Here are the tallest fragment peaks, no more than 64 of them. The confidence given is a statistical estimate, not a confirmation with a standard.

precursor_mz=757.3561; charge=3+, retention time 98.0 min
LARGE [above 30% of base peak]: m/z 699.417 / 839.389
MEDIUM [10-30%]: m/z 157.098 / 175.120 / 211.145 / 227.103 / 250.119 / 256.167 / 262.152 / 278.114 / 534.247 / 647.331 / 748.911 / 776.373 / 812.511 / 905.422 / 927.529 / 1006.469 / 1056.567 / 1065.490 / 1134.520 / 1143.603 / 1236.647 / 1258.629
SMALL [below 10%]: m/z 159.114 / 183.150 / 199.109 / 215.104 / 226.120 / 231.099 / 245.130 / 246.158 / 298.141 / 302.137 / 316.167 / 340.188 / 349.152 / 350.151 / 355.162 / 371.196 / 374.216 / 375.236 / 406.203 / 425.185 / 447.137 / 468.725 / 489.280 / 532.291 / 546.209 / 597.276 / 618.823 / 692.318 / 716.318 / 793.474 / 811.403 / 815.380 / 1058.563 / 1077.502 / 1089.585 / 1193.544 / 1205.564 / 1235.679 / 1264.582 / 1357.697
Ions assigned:
y1 175.120
y2 246.158
y3 374.216
y4 534.247
y5 647.331
y6 776.373
y7 905.422
y8 1006.469
y9 1077.502
y10 1134.520
y11 1205.564
b4 532.291
b5 692.318
b6 839.389
b7++ 468.725
b8 1065.490
b10 1193.544
b10++ 597.276
b11 1264.582
PEA internal 298.141
ATE internal 302.137
PEAG internal 355.162
Top candidate: LRFDC(+57.02)FPEAGATEELC(+57.02)QAR, probability 99%
Calculated monoisotopic mass: 2269.0256 Da; Precursor error: +9.2 ppm; Bond coverage: 15 of 18; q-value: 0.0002; Protein: P-type domain-containing protein (NEMVEDRAFT_v1g165897, A7S392); Residues: 5-23

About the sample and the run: Sample from Nematostella vectensis. Conditions of this sample: material: whole polyps (3 females pooled); strain: North Carolina population; treatment: control (20 °C, normal conditions). The sample was digested using trypsin. Instrument and fragmentation method: Q Exactive, HCD.